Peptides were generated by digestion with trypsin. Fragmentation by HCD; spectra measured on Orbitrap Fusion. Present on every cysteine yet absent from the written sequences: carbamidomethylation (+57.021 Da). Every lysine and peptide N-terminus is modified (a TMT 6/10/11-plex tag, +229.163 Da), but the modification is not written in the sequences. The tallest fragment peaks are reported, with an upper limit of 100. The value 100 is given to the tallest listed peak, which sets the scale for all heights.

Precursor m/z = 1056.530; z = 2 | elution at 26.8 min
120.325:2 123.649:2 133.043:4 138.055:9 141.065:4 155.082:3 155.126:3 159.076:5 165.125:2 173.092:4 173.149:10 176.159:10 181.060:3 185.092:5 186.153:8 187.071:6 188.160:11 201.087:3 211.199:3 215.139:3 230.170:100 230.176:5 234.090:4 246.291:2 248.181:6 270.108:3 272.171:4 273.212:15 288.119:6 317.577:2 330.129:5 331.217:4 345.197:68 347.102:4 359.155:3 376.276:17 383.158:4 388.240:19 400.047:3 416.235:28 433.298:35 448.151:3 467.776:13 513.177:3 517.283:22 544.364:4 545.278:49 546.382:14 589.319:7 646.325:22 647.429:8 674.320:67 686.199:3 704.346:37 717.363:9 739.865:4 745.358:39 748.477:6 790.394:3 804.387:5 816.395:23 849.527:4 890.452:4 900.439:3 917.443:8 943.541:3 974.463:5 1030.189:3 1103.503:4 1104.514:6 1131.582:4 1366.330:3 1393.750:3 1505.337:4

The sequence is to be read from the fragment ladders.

The precursor's neutral mass is 2111.045 Da, given m/z 1056.530 and charge 2+.

y ladder as read from the C-terminus, with water plus a proton (19.018) as the base:
y1 376.276: +357.258 = K(+229.16)
y2 433.298: +57.022 = G
y3 546.382: +113.084 = L/I
y4 647.429: +101.047 = T
y5 748.477: +101.048 = T
y6 849.527: +101.050 = T
Spacing between the final y ion and MH+: 1262.53 = an unread stretch

Series: b; read from: N-terminus; start: a proton (1.007):
b1 345.197: +344.190 = D with the terminal +229.16
b2 416.235: +71.038 = A
b3 545.278: +129.043 = E
b4 674.320: +129.042 = E
b5 745.358: +71.038 = A
b6 816.395: +71.037 = A
b7 917.443: +101.048 = T
b8 974.463: +57.020 = G
b9 1103.503: +129.040 = E

Given the precursor mass, the b ion at 1103.503 and the y ion at 849.527 break bonds that are 160.03 apart: C(+57.02)

The assignment is DAEEAATGECTTTLGK, and calculation gives its mass as 2111.046 Da. The ladders do not distinguish L from I.

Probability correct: 0.99
Ion assignments: 133.043 [immonium C(cam)], 141.065 [int TG-H2O], 155.082 [int AT-H2O], 159.076 [int TG], 173.092 [int AT], 187.071 [int GE], 201.087 [int AE], 215.139 [int TL], 230.170 [whole tag], 270.108 [int TGE-H2O], 288.119 [int TGE], 330.129 [int AEE], 345.197 [b1+], 347.102 [int GEC], 359.155 [int ATGE], 376.276 [y1+], 388.240 [a2+], 416.235 [b2+], 433.298 [y2+], 448.151 [int TGEC], 517.283 [a3+], 545.278 [b3+], 546.382 [y3+], 646.325 [a4+], 647.429 [y4+], 674.320 [b4+], 717.363 [a5+], 745.358 [b5+], 748.477 [y5+], 816.395 [b6+], 849.527 [y6+], 917.443 [b7+], 974.463 [b8+], 1103.503 [b9+], 1104.514 [b9+ iso1]